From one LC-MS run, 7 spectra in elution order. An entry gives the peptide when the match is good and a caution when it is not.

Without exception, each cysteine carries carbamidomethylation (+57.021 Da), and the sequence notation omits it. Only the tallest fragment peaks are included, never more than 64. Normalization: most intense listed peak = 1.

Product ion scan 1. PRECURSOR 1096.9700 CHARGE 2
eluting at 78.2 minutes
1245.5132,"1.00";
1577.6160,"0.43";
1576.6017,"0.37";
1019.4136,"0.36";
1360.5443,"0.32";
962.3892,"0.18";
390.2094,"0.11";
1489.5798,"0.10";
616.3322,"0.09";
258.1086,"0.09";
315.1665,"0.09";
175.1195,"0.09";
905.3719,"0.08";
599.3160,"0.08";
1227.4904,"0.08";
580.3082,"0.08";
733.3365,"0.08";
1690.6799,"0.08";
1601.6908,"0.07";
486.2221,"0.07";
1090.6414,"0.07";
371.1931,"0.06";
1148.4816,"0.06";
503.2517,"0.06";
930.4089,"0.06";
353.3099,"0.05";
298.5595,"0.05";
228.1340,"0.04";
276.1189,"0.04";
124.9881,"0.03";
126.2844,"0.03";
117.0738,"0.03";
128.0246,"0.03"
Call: TSSLNLSEDPEGGGDNNDSQR with an M+1 precursor
Conf.: probable, 90%
Chemical formula: C84H134N28O41 | Bonds covered: 11 of 20 | Measured neutral mass: 2191.925 Da (M+1 peak)
Matched peaks: y1 = 175.12, int LN = 228.13, b3-18 = 258.11, b3 = 276.12, int SLN = 315.17, b4-18 = 371.19, y3 = 390.21, b5-17 = 486.22, b5 = 503.25, b6 = 616.33, y8 = 905.37, b9-17 = 930.41, y9 = 962.39, y10 = 1019.41, y12-18 = 1227.49, y12 = 1245.51, y13 = 1360.54, y14 = 1489.58, y15 = 1576.60, y15 isotope = 1577.62

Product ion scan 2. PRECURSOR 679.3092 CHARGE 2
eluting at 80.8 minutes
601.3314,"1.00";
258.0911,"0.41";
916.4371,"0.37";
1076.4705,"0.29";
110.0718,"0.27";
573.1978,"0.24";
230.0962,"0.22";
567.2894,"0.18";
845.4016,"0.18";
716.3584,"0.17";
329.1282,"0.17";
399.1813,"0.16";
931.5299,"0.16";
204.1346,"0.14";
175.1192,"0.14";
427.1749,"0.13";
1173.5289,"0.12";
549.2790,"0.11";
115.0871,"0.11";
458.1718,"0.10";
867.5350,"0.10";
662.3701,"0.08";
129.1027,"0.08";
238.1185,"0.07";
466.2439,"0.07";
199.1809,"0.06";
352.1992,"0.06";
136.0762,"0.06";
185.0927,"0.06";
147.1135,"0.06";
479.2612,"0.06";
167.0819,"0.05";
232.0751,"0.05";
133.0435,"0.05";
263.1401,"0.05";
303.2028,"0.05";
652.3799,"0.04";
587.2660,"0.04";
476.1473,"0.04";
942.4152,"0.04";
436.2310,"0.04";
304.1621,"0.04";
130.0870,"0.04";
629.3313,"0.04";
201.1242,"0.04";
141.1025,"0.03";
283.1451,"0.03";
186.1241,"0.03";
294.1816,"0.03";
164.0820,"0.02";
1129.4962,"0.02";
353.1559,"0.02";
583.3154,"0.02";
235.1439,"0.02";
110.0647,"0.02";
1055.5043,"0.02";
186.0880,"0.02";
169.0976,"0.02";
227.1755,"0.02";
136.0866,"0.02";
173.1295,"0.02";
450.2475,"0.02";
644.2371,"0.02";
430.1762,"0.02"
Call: [Acetyl]-AAPCAEDPSLER
Conf.: secure, 99%
Chemical formula: C55H88N16O22S | Bonds covered: 8 of 11 | Measured neutral mass: 1356.604 Da
Matched peaks: imm(C(cam)) = 133.04, b2-18 = 167.08, y1 = 175.12, b2 = 185.09, y2 = 304.16, int APC = 329.13, int PCAE = 458.17, int CAED = 476.15, int PCAED = 573.20, y5-18 = 583.32, y10^2+ = 587.27, y5 = 601.33, y6 = 716.36, y7 = 845.40, y8 = 916.44, y9 = 1076.47, y10 = 1173.53

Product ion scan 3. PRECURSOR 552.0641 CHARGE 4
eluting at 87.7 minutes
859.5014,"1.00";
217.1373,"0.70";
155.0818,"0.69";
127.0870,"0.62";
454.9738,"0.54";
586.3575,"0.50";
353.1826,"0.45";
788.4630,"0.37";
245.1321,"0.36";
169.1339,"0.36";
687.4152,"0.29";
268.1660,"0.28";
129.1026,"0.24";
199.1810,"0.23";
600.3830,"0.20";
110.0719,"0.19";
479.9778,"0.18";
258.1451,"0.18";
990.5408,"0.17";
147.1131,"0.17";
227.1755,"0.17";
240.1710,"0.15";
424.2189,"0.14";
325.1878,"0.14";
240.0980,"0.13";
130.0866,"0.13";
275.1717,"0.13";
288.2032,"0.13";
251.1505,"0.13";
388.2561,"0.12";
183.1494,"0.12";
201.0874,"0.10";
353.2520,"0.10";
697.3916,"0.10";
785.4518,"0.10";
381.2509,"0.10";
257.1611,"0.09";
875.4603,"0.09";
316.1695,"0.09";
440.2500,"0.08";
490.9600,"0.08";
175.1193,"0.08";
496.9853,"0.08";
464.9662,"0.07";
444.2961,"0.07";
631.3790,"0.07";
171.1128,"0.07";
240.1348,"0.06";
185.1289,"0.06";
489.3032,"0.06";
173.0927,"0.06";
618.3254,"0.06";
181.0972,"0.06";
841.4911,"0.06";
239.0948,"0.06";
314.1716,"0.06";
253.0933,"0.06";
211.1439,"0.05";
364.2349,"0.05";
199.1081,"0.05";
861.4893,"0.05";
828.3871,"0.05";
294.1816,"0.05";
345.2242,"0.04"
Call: GPILLHDNARPHVAQPTLQK
Conf.: probable, 90%
Chemical formula: C98H161N31O27 | Bonds covered: 9 of 19 | Measured neutral mass: 2204.227 Da
Matched peaks: imm(H) = 110.07, a2 = 127.09, y1-18 = 129.10, y1-17 = 130.09, y1 = 147.11, b2 = 155.08, a3 = 240.17, y2-18 = 257.16, y2-17 = 258.15, b3 = 268.17, y2 = 275.17, int LLH = 364.23, b4 = 381.25, y3 = 388.26, int QPTL = 440.25, y4 = 489.30, y5 = 586.36, y6-17 = 697.39, y7 = 785.45

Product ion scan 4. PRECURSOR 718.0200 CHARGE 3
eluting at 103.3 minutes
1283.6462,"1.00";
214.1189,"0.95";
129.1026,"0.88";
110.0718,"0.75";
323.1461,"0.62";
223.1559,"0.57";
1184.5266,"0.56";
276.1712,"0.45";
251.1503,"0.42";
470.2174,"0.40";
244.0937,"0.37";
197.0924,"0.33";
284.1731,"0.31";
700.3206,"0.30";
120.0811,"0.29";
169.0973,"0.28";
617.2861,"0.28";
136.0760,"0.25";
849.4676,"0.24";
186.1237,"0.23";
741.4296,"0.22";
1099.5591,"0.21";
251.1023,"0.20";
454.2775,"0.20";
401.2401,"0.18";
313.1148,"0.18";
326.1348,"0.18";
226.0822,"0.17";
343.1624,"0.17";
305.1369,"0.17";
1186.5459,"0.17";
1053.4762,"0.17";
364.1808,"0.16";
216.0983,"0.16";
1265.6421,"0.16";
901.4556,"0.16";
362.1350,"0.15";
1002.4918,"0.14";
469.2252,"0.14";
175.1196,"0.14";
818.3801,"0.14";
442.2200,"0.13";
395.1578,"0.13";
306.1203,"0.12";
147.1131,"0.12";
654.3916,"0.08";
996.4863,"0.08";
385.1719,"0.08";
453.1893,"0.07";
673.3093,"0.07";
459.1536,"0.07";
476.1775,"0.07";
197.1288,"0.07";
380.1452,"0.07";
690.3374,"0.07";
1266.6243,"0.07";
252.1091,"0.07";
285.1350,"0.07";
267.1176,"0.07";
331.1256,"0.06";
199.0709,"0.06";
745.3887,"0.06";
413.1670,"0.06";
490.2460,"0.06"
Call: VNESYFKPSPTCSSIGLHK with an M+1 precursor
Conf.: probable, 85%
Alternative assignments: VN[Deamidated]ESYFKPSPTCSSIGLHK (outside chance, 5%)
Chemical formula: C95H147N25O30S | Bonds covered: 11 of 18 | Measured neutral mass: 2151.038 Da (M+1 peak)
Matched peaks, assuming the first: imm(H) = 110.07, imm(F) = 120.08, y1-18 = 129.10, imm(Y) = 136.08, y1 = 147.11, a2 = 186.12, b2-17 = 197.09, b2 = 214.12, int NE-28 = 216.10, int LH-28 = 223.16, int NE-18 = 226.08, int NE = 244.09, int SY = 251.10, int LH = 251.15, int FK = 276.17, y2 = 284.17, int NES-18 = 313.11, b3-17 = 326.13, int NES = 331.13, b3 = 343.16, int ESY-18 = 362.14, int ESY = 380.15, b4-17 = 413.17, y4 = 454.28, b11-17^2+ = 617.29, y6 = 654.39, y7 = 741.43, y8 = 901.46, y9 = 1002.49, y10 = 1099.56, y12-18 = 1265.64, y12-17 = 1266.62, y12 = 1283.65

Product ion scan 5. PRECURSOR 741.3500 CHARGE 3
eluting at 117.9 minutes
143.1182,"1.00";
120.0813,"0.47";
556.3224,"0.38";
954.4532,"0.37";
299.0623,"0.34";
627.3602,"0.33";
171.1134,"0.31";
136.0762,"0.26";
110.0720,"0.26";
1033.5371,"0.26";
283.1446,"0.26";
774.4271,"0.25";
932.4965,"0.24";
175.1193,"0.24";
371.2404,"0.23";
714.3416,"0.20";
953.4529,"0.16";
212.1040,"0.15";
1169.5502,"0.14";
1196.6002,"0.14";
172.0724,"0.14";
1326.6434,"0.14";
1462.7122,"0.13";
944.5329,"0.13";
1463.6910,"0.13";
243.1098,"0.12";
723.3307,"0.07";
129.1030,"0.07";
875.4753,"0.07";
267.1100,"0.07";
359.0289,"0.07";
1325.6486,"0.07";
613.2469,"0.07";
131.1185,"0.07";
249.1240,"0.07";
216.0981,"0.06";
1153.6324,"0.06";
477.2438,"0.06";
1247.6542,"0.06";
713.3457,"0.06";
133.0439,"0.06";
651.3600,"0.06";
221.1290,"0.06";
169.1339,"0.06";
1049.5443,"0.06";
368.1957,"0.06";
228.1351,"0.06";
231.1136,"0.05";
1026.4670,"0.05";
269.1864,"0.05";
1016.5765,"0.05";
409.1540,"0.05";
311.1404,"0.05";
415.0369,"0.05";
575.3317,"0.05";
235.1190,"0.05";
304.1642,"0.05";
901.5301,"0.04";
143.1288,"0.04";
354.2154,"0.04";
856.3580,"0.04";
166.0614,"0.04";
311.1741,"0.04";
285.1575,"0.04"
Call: GLN[Deamidated]GACSVHEYTGTFAGQPVR
Conf.: secure, 99%
Chemical formula: C95H144N28O32S | Bonds covered: 12 of 20 | Measured neutral mass: 2221.028 Da
Matched peaks: imm(H) = 110.07, imm(F) = 120.08, imm(C(cam)) = 133.04, imm(Y) = 136.08, a2 = 143.12, b2 = 171.11, y1 = 175.12, int TF-28 = 221.13, int TF-18 = 231.11, int TF = 249.12, int HE = 267.11, y3-17 = 354.22, y3 = 371.24, y5 = 556.32, y6 = 627.36, y7 = 774.43, y8 = 875.48, y9 = 932.50, y19^2+ = 1026.47, y10 = 1033.54, y11 = 1196.60, y12 = 1325.65, y13 = 1462.71

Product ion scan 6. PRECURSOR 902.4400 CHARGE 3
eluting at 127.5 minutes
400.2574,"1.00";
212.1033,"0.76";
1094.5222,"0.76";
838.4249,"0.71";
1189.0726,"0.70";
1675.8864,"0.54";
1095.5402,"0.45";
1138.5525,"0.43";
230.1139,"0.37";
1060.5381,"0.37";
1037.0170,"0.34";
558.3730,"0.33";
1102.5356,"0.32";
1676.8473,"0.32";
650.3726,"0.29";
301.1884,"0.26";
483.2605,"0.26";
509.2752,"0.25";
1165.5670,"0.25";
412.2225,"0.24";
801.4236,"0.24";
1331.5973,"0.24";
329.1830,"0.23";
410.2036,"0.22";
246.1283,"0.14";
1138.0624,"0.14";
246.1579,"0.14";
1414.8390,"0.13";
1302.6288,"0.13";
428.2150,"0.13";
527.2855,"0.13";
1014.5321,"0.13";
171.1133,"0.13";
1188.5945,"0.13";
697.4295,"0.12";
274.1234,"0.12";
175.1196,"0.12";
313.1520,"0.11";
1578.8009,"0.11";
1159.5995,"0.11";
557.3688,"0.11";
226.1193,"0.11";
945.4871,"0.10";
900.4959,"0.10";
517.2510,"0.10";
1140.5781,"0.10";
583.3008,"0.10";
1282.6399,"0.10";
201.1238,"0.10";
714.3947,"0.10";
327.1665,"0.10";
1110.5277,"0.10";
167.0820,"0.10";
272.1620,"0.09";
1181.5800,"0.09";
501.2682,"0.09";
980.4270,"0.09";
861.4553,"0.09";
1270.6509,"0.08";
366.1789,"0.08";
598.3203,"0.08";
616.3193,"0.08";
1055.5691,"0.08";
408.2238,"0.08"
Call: ASAVTAMGQLSSQGLHAPTSPEHAEAR with an M+1 precursor
Conf.: probable, 85%
Chemical formula: C112H182N36O40S | Bonds covered: 11 of 26 | Measured neutral mass: 2704.298 Da (M+1 peak)
Matched peaks: y1 = 175.12, b3-18 = 212.10, b3 = 230.11, y2 = 246.16, int AVT = 272.16, a4 = 301.19, b4 = 329.18, b5-18 = 412.22, b6-18 = 483.26, b6 = 501.27, y5 = 583.30, y20^2+ = 1037.02, y10 = 1094.52, y21^2+ = 1102.54, y22^2+ = 1138.06, y11 = 1165.57, y23^2+ = 1188.59, y12 = 1302.63

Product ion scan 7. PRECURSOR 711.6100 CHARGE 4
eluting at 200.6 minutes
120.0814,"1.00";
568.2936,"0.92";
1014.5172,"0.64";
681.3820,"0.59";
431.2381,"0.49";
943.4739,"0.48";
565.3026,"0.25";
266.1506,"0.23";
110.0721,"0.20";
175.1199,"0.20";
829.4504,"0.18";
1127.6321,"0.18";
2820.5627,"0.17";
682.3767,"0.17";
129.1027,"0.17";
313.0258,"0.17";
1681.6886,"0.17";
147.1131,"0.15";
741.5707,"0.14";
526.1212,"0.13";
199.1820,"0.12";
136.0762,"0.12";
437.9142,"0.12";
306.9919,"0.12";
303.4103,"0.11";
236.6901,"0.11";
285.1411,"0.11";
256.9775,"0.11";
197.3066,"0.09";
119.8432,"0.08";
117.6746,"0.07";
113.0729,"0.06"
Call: ERPQ[Deamidated]DRPEDLDVPPALADFIHQQR
Conf.: favoured, 70%
Alternative assignments: ERPQDRPEDLDVPPALADFIHQQR with an M+1 precursor (outside chance, 20%)
Measured neutral mass: 2842.411 Da
Matched peaks, assuming the first: imm(H) = 110.07, imm(F) = 120.08, y1 = 175.12, int PPA = 266.15, y3 = 431.24, int PPALAD = 565.30, y4 = 568.29, y5 = 681.38, y7 = 943.47, y8 = 1014.52

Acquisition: The origin of the sample is Homo sapiens. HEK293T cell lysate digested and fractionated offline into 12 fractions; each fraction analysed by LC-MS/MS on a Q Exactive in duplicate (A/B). Recorded for this sample: strain: HEK293T; material: cells; method: Q Exactive, data-dependent MS/MS. Proteins were proteolysed with trypsin. Fragmentation mode: HCD.